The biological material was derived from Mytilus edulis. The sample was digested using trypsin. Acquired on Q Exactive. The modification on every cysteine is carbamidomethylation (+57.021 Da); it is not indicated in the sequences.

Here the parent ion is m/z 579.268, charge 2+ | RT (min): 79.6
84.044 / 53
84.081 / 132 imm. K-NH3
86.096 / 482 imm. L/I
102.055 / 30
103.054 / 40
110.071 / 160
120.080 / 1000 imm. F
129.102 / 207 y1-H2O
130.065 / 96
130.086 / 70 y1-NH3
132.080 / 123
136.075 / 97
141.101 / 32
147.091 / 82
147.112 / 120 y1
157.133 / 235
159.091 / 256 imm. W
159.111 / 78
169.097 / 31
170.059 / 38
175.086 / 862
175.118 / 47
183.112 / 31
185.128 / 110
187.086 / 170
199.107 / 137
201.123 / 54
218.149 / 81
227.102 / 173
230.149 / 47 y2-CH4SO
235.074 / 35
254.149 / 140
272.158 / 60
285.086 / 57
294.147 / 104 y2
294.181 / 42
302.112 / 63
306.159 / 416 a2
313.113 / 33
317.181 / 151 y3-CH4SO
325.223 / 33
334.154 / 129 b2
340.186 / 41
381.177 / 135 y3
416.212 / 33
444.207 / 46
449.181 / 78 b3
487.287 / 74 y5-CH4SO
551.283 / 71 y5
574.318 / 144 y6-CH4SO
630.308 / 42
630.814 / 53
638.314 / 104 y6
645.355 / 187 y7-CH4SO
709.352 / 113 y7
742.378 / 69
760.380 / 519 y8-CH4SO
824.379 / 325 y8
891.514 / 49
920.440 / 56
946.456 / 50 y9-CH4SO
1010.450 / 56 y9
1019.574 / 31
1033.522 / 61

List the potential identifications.
* FWDASGLSM(ox)K 99%